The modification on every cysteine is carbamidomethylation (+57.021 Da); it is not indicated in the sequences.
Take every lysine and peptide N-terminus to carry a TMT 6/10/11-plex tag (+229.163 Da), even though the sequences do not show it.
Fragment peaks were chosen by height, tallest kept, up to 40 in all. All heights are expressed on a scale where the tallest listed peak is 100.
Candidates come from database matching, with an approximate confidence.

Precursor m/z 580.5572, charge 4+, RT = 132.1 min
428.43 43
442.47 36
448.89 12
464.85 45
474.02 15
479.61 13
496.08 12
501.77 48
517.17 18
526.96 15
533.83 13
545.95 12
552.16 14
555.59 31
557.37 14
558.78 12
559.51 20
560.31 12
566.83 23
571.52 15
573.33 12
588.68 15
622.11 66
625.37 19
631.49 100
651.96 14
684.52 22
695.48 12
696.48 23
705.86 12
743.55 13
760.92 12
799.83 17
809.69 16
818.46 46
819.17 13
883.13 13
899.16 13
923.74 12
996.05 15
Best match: VIIEDEQLVLGASQEPVGR with a calcium ion in place of two protons (+37.947 Da); the site is not settled
Estimated confidence: weak
Peak assignments:
- y4, 428.43
- b2, 442.47
- b3, 555.59
- b4, 684.52
- y13++, 696.48
- y14++, 760.92
- y15++, 818.46
- y16++, 883.13
- y18++, 996.05

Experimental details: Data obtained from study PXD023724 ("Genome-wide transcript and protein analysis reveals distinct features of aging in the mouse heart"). Sample: Mus musculus. Cleavage enzyme: trypsin. Peptides were fragmented with CID and the spectra were recorded on Orbitrap Fusion. Expect fragment mass errors of up to 0.5 m/z.